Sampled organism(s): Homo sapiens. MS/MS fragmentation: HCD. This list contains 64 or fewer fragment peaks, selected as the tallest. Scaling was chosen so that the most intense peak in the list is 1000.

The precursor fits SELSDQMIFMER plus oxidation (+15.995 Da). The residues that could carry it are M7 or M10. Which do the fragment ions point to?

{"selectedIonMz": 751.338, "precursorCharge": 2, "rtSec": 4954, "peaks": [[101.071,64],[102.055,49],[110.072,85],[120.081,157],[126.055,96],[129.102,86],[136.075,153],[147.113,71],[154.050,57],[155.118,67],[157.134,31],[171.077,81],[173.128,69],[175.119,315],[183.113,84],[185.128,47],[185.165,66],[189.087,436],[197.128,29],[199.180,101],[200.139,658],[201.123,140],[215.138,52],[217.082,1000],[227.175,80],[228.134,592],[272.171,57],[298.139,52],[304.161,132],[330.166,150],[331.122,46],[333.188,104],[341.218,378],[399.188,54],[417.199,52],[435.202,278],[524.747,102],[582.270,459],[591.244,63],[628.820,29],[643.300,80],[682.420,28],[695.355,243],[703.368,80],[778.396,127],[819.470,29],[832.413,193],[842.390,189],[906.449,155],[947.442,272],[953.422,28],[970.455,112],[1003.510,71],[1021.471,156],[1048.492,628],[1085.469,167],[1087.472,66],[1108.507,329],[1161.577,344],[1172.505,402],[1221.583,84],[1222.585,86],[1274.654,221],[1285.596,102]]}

M7 is the site: SELSDQM[Oxidation]IFMER. Localization to M7 is in line with y3 at 435.202, y4 at 582.270 and y5 at 695.355; localization to M10 is not.

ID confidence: near certain
Fragment assignments:
imm(Q): 101.071
imm(E): 102.055
imm(F): 120.081
int. LS-CO: 173.128
y1: 175.119
int. LS-H2O: 183.113
a2: 189.087
int. LS: 201.123
b2: 217.082
y2: 304.161
b3: 330.166
int. SDQ: 331.122
b4-H2O: 399.188
b4: 417.199
y3: 435.202
y4: 582.270
y10^2+: 643.300
y5: 695.355
y6-CH4SO: 778.396
y6: 842.390
y7-CH4SO: 906.449
y7-NH3: 953.422
y7: 970.455
y8-CH4SO: 1021.471
y8: 1085.469
y9-CH4SO: 1108.507
y9: 1172.505
y10: 1285.596